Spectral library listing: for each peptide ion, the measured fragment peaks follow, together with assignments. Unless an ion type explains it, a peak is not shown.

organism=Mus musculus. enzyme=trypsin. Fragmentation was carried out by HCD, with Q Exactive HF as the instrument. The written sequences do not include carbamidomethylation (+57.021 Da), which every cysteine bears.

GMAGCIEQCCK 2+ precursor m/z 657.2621
129.103 46 y1-H2O
130.087 19 y1-NH3
133.043 72 immonium C(cam)
147.113 24 y1
161.075 90 a2
189.070 100 b2
232.112 16 a3
260.106 23 b3
289.096 46 int. AGC
307.144 66 y2
467.175 91 y3
531.225 19 int. CIEQ
577.224 30 y4-H2O
578.208 48 y4-NH3
595.234 50 y4
706.268 30 y5-H2O
724.277 90 y5
837.359 48 y6
997.394 15 y7
1054.410 44 y8
1125.445 22 y9
Reliability: 0.99

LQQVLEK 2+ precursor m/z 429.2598
129.103 100 y1-H2O
130.087 38 y1-NH3
147.113 61 y1
225.124 22 b2-NH3
242.150 25 b2
258.145 38 y2-H2O
276.156 25 y2
356.193 7 int. QQV
363.711 7 y6-H2O²⁺
389.240 33 y3
452.251 9 b4-NH3
488.307 15 y4
598.354 13 y5-H2O
599.338 17 y5-NH3
616.370 13 y5
727.398 16 y6-NH3
Reliability: 0.90